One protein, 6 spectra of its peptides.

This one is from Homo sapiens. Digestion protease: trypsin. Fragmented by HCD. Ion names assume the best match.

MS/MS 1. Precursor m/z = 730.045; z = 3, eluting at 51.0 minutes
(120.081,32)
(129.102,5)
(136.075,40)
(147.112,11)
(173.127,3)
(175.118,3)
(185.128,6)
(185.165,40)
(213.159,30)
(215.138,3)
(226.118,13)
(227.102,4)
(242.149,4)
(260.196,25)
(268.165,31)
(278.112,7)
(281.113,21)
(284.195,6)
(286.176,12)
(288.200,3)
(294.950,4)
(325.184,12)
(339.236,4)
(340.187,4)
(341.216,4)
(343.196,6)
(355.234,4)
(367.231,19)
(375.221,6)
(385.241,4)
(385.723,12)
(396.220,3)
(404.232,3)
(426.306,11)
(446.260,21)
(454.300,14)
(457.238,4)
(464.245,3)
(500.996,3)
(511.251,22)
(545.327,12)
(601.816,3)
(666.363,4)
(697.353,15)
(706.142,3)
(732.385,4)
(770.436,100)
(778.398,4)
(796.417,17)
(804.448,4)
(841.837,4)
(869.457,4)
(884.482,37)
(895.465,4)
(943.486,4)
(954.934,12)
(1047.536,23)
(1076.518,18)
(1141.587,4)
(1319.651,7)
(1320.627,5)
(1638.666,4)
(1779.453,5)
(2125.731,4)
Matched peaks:
147.112 y1
260.196 y2
375.221 y3
446.260 y4
545.327 y5
770.436 y7
385.723 y7++
884.482 y8
1047.536 y9
1319.651 y12
213.159 b2
284.195 b3
341.216 b4
454.300 b5
1141.587 b12
129.102 y1-H2O
185.165 a2
426.306 a5
215.138 internal LT
226.118 internal PQ
242.149 internal AGL
268.165 internal LTA-H2O
278.112 internal YN
286.176 internal LTA
325.184 internal PQV
343.196 internal AGLT
396.220 internal PQVA
511.251 internal PQVAD
136.075 imm. Y
Likeliest peptide: LVAGLTANEGSQYNPQVADLK (prob. 99%)

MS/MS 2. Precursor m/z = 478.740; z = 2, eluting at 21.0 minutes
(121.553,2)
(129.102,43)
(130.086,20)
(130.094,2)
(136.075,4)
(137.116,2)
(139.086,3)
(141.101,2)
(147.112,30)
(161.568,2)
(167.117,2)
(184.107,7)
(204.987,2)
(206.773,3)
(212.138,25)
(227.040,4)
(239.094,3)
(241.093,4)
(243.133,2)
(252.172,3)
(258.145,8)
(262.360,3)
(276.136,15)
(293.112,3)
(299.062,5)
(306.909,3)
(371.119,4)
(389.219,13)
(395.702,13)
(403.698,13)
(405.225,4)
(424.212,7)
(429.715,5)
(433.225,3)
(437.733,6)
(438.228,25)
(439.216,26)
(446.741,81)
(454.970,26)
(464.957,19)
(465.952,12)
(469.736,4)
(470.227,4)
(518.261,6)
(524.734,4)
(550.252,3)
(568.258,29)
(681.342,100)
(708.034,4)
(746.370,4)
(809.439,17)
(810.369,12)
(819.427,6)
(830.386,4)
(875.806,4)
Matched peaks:
147.112 y1
439.216 y3
568.258 y4
681.342 y5
809.439 y6
405.225 y6++
276.136 b2
389.219 b3
518.261 b4
810.369 b6
129.102 y1-H2O
130.086 y1-NH3
258.145 y2-H2O
550.252 y4-H2O
212.138 b2-CH4SO
746.370 b6-CH4SO
446.741 parent-CH4SO++
469.736 parent-H2O++
470.227 parent-NH3++
243.133 internal LE
293.112 internal EY
136.075 imm. Y
Likeliest peptide: M(ox)KLEYEK (prob. 99%)

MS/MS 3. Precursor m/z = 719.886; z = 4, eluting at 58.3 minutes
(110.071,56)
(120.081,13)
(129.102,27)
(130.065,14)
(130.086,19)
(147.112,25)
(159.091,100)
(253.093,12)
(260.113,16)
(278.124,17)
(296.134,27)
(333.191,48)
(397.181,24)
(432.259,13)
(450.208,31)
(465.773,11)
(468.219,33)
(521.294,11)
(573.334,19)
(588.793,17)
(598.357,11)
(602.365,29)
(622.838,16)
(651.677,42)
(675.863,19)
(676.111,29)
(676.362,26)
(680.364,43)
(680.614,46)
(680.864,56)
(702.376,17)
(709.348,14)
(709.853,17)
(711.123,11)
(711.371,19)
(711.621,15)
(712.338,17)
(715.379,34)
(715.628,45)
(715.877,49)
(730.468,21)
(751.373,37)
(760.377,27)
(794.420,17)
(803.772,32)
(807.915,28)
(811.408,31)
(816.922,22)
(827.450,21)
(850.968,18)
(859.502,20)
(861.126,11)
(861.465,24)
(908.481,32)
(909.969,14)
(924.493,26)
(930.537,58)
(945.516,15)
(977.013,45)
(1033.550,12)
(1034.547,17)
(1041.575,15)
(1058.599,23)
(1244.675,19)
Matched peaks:
147.112 y1
333.191 y2
432.259 y3
602.365 y5
730.468 y6
859.502 y7
930.537 y8
465.773 y8++
1058.599 y9
1244.675 y10
622.838 y10++
794.420 y13++
850.968 y14++
908.481 y15++
977.013 y16++
651.677 y16+++
1033.550 y17++
803.772 y20+++
827.450 y21+++
861.126 y22+++
680.364 y23++++
296.134 b3
397.181 b4
468.219 b5
712.338 b7
811.408 b8
924.493 b9
588.793 b11++
709.853 b13++
760.377 b14++
816.922 b15++
909.969 b16++
129.102 y1-H2O
130.086 y1-NH3
1041.575 y9-NH3
521.294 y9-NH3++
278.124 b3-H2O
450.208 b5-H2O
751.373 b14-H2O++
807.915 b15-H2O++
715.379 parent-H2O++++
715.628 parent-NH3++++
253.093 internal HD
110.071 imm. H
120.081 imm. F
159.091 imm. W
680.614 y23++++ isotope
680.864 y23++++ 2nd isotope
715.877 parent-NH3++++ isotope
861.465 y22+++ isotope
Likeliest peptide: ASHTAPFVIHDIETLWQAEKGLVWK (prob. 90%)

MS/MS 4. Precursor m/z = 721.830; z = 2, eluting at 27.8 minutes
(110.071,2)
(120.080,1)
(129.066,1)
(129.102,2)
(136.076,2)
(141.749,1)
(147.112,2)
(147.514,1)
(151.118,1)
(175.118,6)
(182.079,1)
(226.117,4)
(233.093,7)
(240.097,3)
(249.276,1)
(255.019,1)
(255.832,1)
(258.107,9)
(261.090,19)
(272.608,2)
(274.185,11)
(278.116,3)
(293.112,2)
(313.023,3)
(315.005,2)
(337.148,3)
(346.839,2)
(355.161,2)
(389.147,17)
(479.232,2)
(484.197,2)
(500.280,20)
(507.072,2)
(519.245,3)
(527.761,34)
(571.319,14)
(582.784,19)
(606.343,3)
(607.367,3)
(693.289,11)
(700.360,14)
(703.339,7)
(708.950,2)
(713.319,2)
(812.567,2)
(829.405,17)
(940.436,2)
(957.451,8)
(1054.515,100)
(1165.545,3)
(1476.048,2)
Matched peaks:
175.118 y1
274.185 y2
500.280 y4
571.319 y5
700.360 y6
829.405 y7
957.451 y8
479.232 y8++
1054.515 y9
527.761 y9++
261.090 b2
389.147 b3
940.436 y8-NH3
519.245 y9-NH3++
1165.545 y10-NH3
582.784 y10-H2O++
233.093 a2
713.319 parent-NH3++
226.117 internal QP
240.097 internal EQ-H2O
258.107 internal EQ
337.148 internal EQP-H2O
355.161 internal EQP
Likeliest peptide: MEQPQEEAPEVR (prob. 99%)

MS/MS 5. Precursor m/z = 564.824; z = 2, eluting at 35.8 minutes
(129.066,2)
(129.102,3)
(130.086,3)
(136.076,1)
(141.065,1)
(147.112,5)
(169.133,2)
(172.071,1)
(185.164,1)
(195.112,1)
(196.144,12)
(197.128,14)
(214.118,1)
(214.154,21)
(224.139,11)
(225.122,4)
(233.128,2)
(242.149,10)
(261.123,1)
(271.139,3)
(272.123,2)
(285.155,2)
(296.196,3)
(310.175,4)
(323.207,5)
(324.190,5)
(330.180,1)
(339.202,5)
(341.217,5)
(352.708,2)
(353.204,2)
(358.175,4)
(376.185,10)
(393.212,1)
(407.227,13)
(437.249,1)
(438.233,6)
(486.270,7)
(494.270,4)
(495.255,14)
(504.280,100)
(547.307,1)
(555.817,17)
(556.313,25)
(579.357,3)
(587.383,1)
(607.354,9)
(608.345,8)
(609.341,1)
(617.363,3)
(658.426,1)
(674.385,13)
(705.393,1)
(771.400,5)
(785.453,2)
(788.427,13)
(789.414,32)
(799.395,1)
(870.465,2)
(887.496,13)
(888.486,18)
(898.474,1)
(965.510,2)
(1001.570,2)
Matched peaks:
147.112 y1
310.175 y2
407.227 y3
504.280 y4
617.363 y5
674.385 y6
788.427 y7
887.496 y8
242.149 b2
341.217 b3
129.102 y1-H2O
130.086 y1-NH3
486.270 y4-H2O
771.400 y7-NH3
870.465 y8-NH3
224.139 b2-H2O
225.122 b2-NH3
323.207 b3-H2O
324.190 b3-NH3
437.249 b4-H2O
438.233 b4-NH3
494.270 b5-H2O
495.255 b5-NH3
607.354 b6-H2O
705.393 b7-NH3
965.510 b9-NH3
214.154 a2
555.817 parent-H2O++
556.313 parent-NH3++
172.071 internal NG
195.112 internal PP
214.118 internal VN
233.128 internal PY-CO
261.123 internal PY
271.139 internal VNG
285.155 internal NGL
358.175 internal PPY
136.076 imm. Y
Likeliest peptide: QLVNGLPPYK (prob. 99%)

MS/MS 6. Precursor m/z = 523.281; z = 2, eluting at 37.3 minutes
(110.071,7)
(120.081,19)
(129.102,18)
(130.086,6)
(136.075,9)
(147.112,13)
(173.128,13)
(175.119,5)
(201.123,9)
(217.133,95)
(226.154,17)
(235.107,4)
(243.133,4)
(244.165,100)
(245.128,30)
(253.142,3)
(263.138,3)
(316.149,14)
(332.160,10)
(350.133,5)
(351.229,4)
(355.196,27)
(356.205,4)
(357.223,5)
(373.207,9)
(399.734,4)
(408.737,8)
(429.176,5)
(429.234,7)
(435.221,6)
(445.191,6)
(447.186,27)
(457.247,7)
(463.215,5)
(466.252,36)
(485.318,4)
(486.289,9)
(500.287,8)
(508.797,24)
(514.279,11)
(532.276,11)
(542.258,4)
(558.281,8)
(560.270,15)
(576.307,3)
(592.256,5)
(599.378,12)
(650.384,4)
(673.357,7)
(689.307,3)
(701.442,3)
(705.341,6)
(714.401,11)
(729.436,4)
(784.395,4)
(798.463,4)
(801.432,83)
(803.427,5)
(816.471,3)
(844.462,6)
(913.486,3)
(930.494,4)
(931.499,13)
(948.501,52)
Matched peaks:
147.112 y1
244.165 y2
373.207 y3
486.289 y4
599.378 y5
714.401 y6
801.432 y7
948.501 y8
245.128 b2
332.160 b3
447.186 b4
560.270 b5
673.357 b6
129.102 y1-H2O
130.086 y1-NH3
226.154 y2-H2O
355.196 y3-H2O
930.494 y8-H2O
429.176 b4-H2O
542.258 b5-H2O
217.133 a2
532.276 a5
514.279 parent-H2O++
235.107 internal FS
243.133 internal IE
316.149 internal SDI
350.133 internal FSD
429.234 internal SDII
463.215 internal FSDI
120.081 imm. F
Likeliest peptide: PFSDIIEPK (prob. 99%)

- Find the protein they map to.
  Peroxisome proliferator-activated receptor delta (PPARD, Q03181).

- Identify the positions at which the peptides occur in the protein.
  MEQPQEEAPEVR (1-12), MKLEYEK (104-110), LVAGLTANEGSQYNPQVADLK (156-176), ASHTAPFVIHDIETLWQAEKGLVWK (205-229), QLVNGLPPYK (230-239), PFSDIIEPK (323-331).

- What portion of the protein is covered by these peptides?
  Coverage 19% (84/441 residues).